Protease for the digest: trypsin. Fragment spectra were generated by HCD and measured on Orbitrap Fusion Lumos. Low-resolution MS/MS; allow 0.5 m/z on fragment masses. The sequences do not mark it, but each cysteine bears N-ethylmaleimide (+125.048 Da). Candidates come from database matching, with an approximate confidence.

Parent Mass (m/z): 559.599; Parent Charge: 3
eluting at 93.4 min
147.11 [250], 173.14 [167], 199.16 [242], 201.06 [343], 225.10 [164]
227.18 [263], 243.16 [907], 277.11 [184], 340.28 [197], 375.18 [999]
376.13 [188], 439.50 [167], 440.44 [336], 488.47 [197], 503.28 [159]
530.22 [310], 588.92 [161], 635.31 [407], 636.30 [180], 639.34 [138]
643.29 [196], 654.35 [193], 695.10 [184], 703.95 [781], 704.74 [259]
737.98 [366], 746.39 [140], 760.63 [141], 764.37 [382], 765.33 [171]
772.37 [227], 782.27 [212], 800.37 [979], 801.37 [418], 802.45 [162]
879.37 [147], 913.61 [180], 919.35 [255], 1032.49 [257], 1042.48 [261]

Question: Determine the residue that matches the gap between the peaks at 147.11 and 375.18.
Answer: The observed gap, 228.07, agrees with the residue mass of cysteine (C) with N-ethylmaleimide, 228.06.

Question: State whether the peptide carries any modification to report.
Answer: Yes, modified as follows: acetylation on the N-terminus.

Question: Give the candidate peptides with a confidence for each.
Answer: [+42.0106]-DIEREDIEFICK (highly likely, 85%)

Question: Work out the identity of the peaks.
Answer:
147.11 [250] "y1", 173.14 [167] "n/a", 199.16 [242] "n/a", 201.06 [343] "n/a", 225.10 [164] "n/a"
227.18 [263] "n/a", 243.16 [907] "a2", 277.11 [184] "n/a", 340.28 [197] "n/a", 375.18 [999] "y2"
376.13 [188] "y2 13C", 439.50 [167] "y6^2", 440.44 [336] "n/a", 488.47 [197] "n/a", 503.28 [159] "n/a"
530.22 [310] "n/a", 588.92 [161] "n/a", 635.31 [407] "y4", 636.30 [180] "y4 13C", 639.34 [138] "y9^2"
643.29 [196] "b10-NH3^2 or b10-H2O^2", 654.35 [193] "n/a", 695.10 [184] "n/a", 703.95 [781] "y10^2", 704.74 [259] "n/a"
737.98 [366] "n/a", 746.39 [140] "y5-H2O", 760.63 [141] "y11^2", 764.37 [382] "y5", 765.33 [171] "y5 13C"
772.37 [227] "n/a", 782.27 [212] "n/a", 800.37 [979] "b6", 801.37 [418] "b6 13C", 802.45 [162] "n/a"
879.37 [147] "n/a", 913.61 [180] "n/a", 919.35 [255] "n/a", 1032.49 [257] "n/a", 1042.48 [261] "b8"

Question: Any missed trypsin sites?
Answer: Cleavage did not occur after R4; the total is 1.

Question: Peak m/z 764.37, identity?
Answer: The ion observed at m/z 764.37 is y5. It represents the last 5 residues (EFICK), charge 1+.

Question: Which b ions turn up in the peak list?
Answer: b6 and b8.